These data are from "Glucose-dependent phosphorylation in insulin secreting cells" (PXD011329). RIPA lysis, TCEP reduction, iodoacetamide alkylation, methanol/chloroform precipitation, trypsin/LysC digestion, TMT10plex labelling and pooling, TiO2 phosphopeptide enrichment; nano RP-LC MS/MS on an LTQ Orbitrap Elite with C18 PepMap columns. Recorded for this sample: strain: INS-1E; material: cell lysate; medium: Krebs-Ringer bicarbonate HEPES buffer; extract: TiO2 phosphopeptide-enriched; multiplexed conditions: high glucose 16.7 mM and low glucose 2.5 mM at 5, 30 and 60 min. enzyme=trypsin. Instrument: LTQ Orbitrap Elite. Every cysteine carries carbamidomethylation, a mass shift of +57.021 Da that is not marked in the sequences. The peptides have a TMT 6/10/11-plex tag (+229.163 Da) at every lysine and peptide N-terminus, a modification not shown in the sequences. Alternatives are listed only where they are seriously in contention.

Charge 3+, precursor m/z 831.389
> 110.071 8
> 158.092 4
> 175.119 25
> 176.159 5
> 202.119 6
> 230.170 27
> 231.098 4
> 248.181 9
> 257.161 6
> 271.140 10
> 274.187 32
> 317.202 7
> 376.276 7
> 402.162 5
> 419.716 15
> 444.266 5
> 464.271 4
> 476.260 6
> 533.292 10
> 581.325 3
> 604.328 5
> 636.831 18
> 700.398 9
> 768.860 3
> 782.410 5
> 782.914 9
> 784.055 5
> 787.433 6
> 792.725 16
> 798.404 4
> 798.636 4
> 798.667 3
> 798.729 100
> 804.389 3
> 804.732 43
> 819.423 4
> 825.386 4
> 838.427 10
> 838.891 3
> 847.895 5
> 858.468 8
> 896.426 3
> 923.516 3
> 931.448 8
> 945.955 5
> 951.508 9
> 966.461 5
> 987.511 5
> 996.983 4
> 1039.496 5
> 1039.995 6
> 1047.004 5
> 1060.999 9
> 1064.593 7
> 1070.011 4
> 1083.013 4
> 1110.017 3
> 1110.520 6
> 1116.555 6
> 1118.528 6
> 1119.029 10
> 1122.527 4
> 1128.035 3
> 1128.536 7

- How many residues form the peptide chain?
  Length: 20 residues.

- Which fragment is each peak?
    175.119 y1 +R
  274.187 y2 +V
  202.119 y3^2+ +E
  700.398 y6 +PVT
  787.433 y7 +S
  858.468 y8 +A
  987.511 y9 +E
  1116.555 y10 +E
  636.831 y11^2+ +R
  931.448 y17^2+
  317.202 b1 +S
  464.271 b2 +F
  158.092 y1-17
  257.161 y2-17
  1039.496 y19-98^2+
  533.292 b3-98
  604.328 b4-98
  819.423 b6-98
  1122.527 b9-98
  768.860 b12-98^2+
  847.895 b14-98^2+
  896.426 b15-98^2+
  945.955 b16-98^2+
  1060.999 b18-98^2+
  798.729 precursor-98^3+
  825.386 precursor-18^3+
  231.098 internal TE
  230.170 cleaved tag
  1039.995 y19-98^2+ 13C

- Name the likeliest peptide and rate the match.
  * SFS[Phospho]ASQSTDREEASPVTEVR (95%)

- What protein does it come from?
  Zinc finger and BTB domain containing 21 (Zbtb21, A0A8I5ZPL5), residues 437 to 456.

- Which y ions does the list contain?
  y1, y2, y3, y6, y7, y8, y9, y10, y11 and y17.